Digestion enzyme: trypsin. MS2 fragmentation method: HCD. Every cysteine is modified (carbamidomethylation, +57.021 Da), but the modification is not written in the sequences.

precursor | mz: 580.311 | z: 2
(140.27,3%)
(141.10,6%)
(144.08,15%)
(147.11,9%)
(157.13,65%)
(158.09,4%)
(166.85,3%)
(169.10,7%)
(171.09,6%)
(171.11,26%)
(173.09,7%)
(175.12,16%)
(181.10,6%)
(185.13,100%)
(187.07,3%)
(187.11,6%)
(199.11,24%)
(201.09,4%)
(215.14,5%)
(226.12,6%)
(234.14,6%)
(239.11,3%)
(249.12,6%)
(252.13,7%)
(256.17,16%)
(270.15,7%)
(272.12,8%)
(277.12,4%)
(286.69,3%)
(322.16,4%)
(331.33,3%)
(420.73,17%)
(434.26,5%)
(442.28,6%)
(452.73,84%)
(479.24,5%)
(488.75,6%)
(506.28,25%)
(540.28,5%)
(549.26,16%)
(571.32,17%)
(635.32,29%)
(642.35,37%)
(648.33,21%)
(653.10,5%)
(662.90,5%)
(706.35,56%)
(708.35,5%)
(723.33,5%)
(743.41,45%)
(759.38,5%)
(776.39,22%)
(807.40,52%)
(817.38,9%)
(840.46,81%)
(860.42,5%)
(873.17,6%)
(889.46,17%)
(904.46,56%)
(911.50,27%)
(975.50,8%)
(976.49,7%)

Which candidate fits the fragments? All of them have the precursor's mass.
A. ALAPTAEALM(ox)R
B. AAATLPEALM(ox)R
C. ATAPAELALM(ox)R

ALAPTAEALM(ox)R (A). Matches (b and y ions) = 11 for A, 4 for B and 4 for C.

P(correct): 99%
Identified fragments:
175.12,y1
322.16,y2
506.28,y4
635.32,y5
706.35,y6
807.40,y7
904.46,y8
452.73,y8(2+)
975.50,y9
185.13,b2
256.17,b3
158.09,y1-17
442.28,y4-64
571.32,y5-64
642.35,y6-64
743.41,y7-64
840.46,y8-64
420.73,y8-64(2+)
911.50,y9-64
157.13,a2
141.10,internal AP-28
169.10,internal AP
171.11,internal PT-28
173.09,internal TA
181.10,internal PT-18
199.11,internal PT
201.09,internal AE
252.13,internal APT-18
270.15,internal APT
272.12,internal AEA